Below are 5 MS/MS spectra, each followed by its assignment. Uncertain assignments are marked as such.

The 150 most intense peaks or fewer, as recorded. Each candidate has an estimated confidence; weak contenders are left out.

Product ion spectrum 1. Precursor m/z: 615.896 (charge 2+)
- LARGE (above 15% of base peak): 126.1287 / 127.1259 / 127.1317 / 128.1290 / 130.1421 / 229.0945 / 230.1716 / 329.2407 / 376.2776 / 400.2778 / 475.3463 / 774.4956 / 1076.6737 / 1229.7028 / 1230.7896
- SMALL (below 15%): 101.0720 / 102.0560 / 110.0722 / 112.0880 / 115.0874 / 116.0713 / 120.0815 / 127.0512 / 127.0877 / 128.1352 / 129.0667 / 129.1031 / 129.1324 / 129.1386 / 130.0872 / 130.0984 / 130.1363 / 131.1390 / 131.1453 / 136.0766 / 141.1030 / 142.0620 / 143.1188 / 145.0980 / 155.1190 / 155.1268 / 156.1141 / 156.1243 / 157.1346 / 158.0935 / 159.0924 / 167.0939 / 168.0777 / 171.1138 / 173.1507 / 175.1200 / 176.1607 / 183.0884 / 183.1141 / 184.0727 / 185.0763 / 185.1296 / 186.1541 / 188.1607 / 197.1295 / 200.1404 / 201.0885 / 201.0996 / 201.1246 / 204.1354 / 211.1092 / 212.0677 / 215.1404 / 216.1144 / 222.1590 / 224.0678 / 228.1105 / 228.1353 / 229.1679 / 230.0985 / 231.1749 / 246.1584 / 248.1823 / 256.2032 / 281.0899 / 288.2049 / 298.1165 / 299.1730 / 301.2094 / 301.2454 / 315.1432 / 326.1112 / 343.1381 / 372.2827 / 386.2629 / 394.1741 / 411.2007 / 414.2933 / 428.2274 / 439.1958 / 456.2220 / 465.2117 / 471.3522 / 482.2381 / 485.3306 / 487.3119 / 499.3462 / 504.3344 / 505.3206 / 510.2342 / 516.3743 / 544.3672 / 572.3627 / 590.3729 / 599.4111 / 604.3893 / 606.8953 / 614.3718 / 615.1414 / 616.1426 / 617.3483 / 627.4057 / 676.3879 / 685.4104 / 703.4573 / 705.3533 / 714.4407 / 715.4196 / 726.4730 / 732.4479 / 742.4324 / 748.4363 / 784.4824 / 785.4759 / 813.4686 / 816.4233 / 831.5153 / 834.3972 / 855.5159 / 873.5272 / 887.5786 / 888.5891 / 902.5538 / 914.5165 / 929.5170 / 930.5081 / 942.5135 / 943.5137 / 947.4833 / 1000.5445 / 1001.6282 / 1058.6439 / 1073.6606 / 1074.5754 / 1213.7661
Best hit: [TMT6plex]-VAVQVEK[TMT6plex] 90%
Identified fragments:
1230.7896 p
127.1259 tag reporter
126.1287 tag reporter
127.1317 tag reporter
230.1716 cleaved tag
130.1421 tag reporter
376.2776 y1
128.1290 tag reporter
329.2407 b1
400.2778 b2
301.2454 a1
902.5538 y6
627.4057 b4
129.1324 tag reporter
499.3462 b3
128.1352 tag reporter
505.3206 y2
732.4479 y4
604.3893 y3
831.5153 y5
726.4730 b5
129.1386 tag reporter
131.1390 tag reporter
855.5159 b6
231.1749 cleaved tag+i
471.3522 a3
299.1730 internal AVQ
715.4196 y4-NH3
372.2827 a2
130.1363 tag reporter
102.0560 imm(E)
101.0720 imm(Q)
599.4111 a4
714.4407 y4-H2O
131.1453 tag reporter
606.8953 p-H2O(2+)
487.3119 y2-H2O

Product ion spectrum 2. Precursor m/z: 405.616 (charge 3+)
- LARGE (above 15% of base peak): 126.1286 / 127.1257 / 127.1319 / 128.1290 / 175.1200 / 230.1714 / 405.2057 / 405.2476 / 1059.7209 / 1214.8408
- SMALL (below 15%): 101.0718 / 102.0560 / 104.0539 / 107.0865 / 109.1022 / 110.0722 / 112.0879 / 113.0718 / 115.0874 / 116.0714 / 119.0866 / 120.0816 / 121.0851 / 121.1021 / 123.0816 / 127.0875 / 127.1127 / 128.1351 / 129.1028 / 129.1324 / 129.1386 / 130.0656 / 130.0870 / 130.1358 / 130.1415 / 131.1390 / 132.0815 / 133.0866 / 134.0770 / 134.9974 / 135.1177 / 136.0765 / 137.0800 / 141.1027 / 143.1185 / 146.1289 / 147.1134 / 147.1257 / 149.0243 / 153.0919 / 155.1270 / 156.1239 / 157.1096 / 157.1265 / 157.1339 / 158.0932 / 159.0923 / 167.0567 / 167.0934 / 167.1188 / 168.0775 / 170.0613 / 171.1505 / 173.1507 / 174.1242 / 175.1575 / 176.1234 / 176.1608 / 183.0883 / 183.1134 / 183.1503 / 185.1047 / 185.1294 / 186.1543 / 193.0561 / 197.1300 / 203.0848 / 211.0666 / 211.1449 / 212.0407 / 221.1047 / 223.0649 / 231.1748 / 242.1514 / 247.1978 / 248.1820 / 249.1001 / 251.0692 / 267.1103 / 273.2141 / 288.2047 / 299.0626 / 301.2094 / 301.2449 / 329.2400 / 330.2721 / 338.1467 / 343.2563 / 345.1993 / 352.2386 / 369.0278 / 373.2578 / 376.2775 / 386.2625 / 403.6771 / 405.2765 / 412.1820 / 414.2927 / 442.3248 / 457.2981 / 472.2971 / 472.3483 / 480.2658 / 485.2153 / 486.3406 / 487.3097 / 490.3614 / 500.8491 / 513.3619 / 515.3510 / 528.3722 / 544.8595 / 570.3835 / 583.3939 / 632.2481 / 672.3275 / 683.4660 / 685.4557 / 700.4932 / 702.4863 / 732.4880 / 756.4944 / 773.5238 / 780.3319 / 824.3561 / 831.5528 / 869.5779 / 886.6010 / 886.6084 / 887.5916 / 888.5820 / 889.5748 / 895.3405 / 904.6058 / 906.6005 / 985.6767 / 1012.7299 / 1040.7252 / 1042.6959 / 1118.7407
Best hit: [TMT6plex]-VLAGLK[TMT6plex]R 85%
Identified fragments:
1214.8408 p
127.1257 tag reporter
127.1319 tag reporter
126.1286 tag reporter
128.1290 tag reporter
230.1714 cleaved tag
175.1200 y1
570.3835 b4
129.1324 tag reporter
128.1351 tag reporter
329.2400 b1
442.3248 b2
1040.7252 b6
129.1386 tag reporter
131.1390 tag reporter
158.0932 y1-NH3
130.1358 tag reporter
515.3510 y2-NH3
513.3619 b3
130.1415 tag reporter
112.0879 imm(R-NH3)
301.2449 a1
1012.7299 a6
231.1748 cleaved tag+i
685.4557 y4-NH3
176.1234 y1+i
886.6010 y6
683.4660 b5
157.1096 y1-H2O
756.4944 y5-NH3
869.5779 y6-NH3
773.5238 y5
702.4863 y4

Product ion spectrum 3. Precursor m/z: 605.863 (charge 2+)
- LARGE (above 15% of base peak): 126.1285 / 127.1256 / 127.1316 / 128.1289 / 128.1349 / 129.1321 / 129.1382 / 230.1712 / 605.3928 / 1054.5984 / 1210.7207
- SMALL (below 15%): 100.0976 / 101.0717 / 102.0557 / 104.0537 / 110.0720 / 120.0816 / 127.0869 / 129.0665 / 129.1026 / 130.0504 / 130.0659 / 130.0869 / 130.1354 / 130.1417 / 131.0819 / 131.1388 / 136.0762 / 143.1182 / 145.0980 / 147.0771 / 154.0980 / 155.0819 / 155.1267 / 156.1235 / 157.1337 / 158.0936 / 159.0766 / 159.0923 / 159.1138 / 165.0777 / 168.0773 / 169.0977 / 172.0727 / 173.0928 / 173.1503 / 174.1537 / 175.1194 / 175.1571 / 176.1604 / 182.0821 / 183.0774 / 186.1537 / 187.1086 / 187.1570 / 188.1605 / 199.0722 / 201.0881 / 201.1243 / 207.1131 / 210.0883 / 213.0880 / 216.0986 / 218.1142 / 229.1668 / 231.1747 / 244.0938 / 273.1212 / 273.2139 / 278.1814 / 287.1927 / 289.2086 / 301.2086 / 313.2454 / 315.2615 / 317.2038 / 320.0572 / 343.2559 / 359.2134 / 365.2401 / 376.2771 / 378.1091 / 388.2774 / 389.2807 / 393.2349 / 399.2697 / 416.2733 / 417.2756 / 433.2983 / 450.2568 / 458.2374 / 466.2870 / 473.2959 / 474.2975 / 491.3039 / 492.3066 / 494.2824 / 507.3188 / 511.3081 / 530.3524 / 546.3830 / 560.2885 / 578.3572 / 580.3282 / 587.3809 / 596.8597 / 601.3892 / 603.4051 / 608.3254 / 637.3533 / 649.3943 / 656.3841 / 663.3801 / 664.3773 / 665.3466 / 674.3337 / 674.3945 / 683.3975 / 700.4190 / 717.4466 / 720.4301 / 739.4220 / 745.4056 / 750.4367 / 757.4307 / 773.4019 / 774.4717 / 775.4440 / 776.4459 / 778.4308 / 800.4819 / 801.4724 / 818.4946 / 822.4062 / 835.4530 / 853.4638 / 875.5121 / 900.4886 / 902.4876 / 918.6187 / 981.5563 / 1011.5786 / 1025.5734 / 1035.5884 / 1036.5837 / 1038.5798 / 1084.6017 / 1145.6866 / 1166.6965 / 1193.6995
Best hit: [TMT6plex]-YTNGLGK[TMT6plex] 95%
Identified fragments:
1210.7207 p
128.1349 tag reporter
128.1289 tag reporter
230.1712 cleaved tag
127.1256 tag reporter
127.1316 tag reporter
126.1285 tag reporter
129.1321 tag reporter
129.1382 tag reporter
393.2349 b1
818.4946 y6
433.2983 y2
130.1354 tag reporter
376.2771 y1
365.2401 a1
603.4051 y4
131.1388 tag reporter
717.4466 y5
665.3466 b4
608.3254 b3
494.2824 b2
778.4308 b5
231.1747 cleaved tag+i
130.1417 tag reporter
750.4367 a5
546.3830 y3
835.4530 b6
136.0762 imm(Y)
596.8597 p-H2O(2+)
466.2870 a2
416.2733 y2-NH3
700.4190 y5-NH3
580.3282 a3
801.4724 y6-NH3
273.1212 internal TNG
637.3533 a4
800.4819 y6-H2O

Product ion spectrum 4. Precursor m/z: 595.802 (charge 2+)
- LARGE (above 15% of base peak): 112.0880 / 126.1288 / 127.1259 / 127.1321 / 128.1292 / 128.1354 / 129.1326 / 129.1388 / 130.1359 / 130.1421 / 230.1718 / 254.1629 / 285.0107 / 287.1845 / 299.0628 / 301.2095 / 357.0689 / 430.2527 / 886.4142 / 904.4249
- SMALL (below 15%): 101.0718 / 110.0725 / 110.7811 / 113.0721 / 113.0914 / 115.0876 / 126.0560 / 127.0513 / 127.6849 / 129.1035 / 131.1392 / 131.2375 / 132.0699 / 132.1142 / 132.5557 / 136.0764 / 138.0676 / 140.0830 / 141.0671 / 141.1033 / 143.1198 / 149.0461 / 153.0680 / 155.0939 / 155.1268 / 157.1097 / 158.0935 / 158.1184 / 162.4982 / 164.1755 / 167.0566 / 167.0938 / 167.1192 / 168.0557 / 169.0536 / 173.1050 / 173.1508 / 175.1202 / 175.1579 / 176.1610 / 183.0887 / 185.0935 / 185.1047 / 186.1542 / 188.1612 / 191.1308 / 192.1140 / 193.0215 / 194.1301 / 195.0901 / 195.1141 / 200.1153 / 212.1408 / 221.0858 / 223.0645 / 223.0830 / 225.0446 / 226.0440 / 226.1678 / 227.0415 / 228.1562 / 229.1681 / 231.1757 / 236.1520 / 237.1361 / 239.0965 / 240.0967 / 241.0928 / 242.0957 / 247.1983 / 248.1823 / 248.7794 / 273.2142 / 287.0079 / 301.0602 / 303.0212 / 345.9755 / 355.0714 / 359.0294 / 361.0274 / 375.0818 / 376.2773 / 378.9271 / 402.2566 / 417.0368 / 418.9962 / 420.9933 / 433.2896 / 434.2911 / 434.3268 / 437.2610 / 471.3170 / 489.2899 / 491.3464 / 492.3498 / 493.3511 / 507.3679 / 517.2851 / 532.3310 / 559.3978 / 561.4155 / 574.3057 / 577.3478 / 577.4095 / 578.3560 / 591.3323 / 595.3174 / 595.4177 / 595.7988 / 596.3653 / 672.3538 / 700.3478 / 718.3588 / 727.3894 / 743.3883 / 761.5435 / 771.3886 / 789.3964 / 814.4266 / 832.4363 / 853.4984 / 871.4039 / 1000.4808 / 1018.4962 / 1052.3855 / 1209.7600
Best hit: no confident match

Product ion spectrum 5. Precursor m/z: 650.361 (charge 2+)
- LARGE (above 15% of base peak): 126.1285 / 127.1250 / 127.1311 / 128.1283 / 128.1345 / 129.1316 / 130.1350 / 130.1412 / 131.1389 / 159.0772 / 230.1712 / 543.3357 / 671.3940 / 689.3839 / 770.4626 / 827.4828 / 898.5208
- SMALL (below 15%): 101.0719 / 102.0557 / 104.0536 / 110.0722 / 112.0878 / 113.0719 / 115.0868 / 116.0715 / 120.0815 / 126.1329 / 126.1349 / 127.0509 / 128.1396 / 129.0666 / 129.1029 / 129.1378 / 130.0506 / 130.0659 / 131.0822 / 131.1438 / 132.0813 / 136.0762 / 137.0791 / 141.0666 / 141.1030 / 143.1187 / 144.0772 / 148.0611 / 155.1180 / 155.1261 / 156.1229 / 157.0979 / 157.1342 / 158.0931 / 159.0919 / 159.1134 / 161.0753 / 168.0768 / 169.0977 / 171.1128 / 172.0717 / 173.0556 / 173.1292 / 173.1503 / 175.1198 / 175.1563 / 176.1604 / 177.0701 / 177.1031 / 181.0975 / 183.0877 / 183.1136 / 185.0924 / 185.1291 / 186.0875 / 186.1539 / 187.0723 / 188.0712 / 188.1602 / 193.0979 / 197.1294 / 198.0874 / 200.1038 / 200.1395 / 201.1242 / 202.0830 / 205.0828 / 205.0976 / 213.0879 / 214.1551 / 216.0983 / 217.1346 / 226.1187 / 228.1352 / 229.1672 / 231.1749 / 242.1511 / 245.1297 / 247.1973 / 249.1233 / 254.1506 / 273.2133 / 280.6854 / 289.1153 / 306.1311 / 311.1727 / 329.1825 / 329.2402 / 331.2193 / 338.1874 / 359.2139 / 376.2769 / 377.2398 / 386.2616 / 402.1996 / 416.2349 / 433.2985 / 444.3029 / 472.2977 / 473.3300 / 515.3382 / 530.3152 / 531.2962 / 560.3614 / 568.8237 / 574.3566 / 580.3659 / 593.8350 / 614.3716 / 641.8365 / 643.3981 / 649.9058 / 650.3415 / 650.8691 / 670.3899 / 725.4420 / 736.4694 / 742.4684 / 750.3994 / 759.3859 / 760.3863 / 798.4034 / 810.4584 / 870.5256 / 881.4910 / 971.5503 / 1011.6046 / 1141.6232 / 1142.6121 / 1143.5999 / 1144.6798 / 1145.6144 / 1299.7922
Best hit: not identified

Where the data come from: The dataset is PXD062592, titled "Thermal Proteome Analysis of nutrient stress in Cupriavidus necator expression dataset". Material from Cupriavidus necator H16 was analysed. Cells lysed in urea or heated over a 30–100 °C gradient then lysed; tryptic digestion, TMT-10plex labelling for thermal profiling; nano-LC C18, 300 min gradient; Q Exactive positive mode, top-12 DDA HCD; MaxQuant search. Proteolytic enzyme: trypsin. Data were collected on Q Exactive. Multiply charged fragments may be listed at their singly charged m/z, since the data were charge-deconvoluted.